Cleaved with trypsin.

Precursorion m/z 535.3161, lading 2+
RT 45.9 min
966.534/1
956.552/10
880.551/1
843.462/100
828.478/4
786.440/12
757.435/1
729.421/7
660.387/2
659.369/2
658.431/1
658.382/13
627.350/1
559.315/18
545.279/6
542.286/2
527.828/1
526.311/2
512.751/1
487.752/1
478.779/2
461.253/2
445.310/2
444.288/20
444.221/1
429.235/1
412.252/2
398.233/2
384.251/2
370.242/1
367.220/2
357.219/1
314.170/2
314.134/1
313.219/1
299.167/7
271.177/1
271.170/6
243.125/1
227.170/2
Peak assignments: {"444.288": "y(4)", "559.315": "y(5)", "658.382": "y(6)", "729.421": "y(7)", "786.440": "y(8)", "843.462": "y(9)", "956.552": "y(10)", "478.779": "y(10)++", "412.252": "b(5)", "370.242": "y(3)-NH3", "542.286": "y(5)-NH3", "526.311": "p-H2O++", "299.167": "int LGGA"}
Sequence: LLGGAVDGLVR (prob. 0.99)
Mods: none
Elemental formula: C47H84N14O14
Theoretical neutral mass: 1068.6291 Da
Explained intensity: 80%
Backbone bonds with an ion: 7 of 10
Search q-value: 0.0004
Observed mass: 1068.618 Da
Order not shown by the fragments: G8-R11